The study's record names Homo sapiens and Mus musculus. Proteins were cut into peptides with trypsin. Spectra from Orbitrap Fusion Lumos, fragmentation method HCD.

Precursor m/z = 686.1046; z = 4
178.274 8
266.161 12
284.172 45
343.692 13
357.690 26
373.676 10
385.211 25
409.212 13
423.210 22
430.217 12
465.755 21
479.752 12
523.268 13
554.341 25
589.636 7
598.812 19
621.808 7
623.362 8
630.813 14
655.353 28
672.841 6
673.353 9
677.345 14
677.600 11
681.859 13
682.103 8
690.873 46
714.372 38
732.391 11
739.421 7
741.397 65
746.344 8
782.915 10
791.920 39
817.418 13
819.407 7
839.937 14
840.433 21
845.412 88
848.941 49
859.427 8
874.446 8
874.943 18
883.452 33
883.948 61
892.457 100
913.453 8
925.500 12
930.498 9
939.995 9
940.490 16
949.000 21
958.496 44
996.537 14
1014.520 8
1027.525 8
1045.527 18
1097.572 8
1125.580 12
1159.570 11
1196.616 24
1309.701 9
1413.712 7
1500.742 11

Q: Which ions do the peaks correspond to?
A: {"284.172": "y2", "739.421": "y6", "925.500": "y7", "996.537": "y8", "1125.580": "y9", "1196.616": "y10", "598.812": "y10++", "1309.701": "y11", "655.353": "y11++", "690.873": "y12++", "741.397": "y13++", "791.920": "y14++", "848.941": "y15++", "892.457": "y16++", "949.000": "y17++", "1014.520": "y18++", "554.341": "b5", "714.372": "b6", "357.690": "b6++", "845.412": "b7", "423.210": "b7++", "958.496": "b8", "479.752": "b8++", "1045.527": "b9", "523.268": "b9++", "1159.570": "b10", "630.813": "b11++", "266.161": "y2-H2O", "732.391": "y13-H2O++", "782.915": "y14-H2O++", "839.937": "y15-H2O++", "840.433": "y15-NH3++", "883.452": "y16-H2O++", "883.948": "y16-NH3++", "939.995": "y17-H2O++", "940.490": "b8-H2O", "1027.525": "b9-H2O", "621.808": "b11-H2O++", "817.418": "a7", "930.498": "a8", "385.211": "internal AIAE"}

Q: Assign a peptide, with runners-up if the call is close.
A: VQRAVC[Carbamidomethyl]MLSNTTAIAEAWARLDHK
Confidence in the match: secure
Next best: none

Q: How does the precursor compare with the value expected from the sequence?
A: Against the calculated m/z of 686.1048, the error is -0.3 ppm.

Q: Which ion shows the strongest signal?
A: The peak at m/z 892.457 belongs to y16++, i.e. the last 16 residues (SNTTAIAEAWARLDHK), charge 2+.

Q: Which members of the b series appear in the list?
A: b5, b6, b7, b8, b9, b10 and b11.